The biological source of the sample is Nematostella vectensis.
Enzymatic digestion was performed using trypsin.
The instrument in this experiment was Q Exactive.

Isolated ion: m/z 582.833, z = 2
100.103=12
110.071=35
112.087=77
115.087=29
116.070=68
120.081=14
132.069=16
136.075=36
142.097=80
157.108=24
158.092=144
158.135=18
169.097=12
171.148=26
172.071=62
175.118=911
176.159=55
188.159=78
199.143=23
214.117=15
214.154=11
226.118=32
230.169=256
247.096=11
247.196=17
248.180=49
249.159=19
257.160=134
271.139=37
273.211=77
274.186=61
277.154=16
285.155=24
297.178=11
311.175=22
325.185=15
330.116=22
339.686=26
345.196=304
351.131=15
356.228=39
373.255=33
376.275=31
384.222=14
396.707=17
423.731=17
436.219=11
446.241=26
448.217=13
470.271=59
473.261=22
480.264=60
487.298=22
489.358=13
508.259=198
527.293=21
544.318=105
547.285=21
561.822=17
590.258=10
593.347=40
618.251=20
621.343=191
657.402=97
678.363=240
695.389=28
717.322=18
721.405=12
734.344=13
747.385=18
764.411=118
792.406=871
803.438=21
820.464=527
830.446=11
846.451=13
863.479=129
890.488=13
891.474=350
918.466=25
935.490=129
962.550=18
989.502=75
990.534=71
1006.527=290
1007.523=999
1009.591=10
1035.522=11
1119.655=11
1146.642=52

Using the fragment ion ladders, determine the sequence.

Precursor (2+) at m/z 582.833: neutral mass 1163.651 Da.

Stepping through the y ions from the C-terminus, beginning from water plus a proton (19.018):
y1 175.118: +156.100 = R
y2 274.186: +99.068 = V
y3 373.255: +99.069 = V
y4 487.298: +114.043 = N
y5 544.318: +57.020 = G
y6 657.402: +113.084 = L/I
y7 820.464: +163.062 = Y
MH+ minus the last y ion: 344.19 = D with the terminal +229.16

The b ions, taken from the N-terminus, build up from a proton (1.007):
b1 345.196: +344.189 = D with the terminal +229.16
b2 508.259: +163.063 = Y
b3 621.343: +113.084 = L/I
b4 678.363: +57.020 = G
b5 792.406: +114.043 = N
b6 891.474: +99.068 = V
b7 990.534: +99.060 = V
MH+ less water exceeds the last b ion by 156.11, corresponding to R

Calculated mass 1163.650 Da; matched peptide [TMT6plex]-DYLGNVVR. The mass differences alone cannot distinguish L from I.

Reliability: 0.99
Peak assignments:
* 175.118 = y(1)+
* 274.186 = y(2)+
* 373.255 = y(3)+
* 487.298 = y(4)+
* 544.318 = y(5)+
* 657.402 = y(6)+
* 820.464 = y(7)+
* 345.196 = b(1)+
* 508.259 = b(2)+
* 621.343 = b(3)+
* 678.363 = b(4)+
* 792.406 = b(5)+
* 891.474 = b(6)+
* 990.534 = b(7)+
* 157.108 = y(1)-H2O+
* 158.092 = y(1)-NH3+
* 257.160 = y(2)-NH3+
* 356.228 = y(3)-NH3+
* 470.271 = y(4)-NH3+
* 527.293 = y(5)-NH3+
* 803.438 = y(7)-NH3+
* 480.264 = a(2)+
* 593.347 = a(3)+
* 764.411 = a(5)+
* 863.479 = a(6)+
* 962.550 = a(7)+
* 171.148 = int(VV-CO)
* 172.071 = int(GN)
* 199.143 = int(VV)
* 214.117 = int(NV)
* 249.159 = int(YL-CO)
* 271.139 = int(GNV)
* 277.154 = int(YL)
* 285.155 = int(LGN)
* 384.222 = int(LGNV)
* 448.217 = int(YLGN)
* 112.087 = R-NH3 immonium
* 136.075 = Y immonium
* 230.169 = whole tag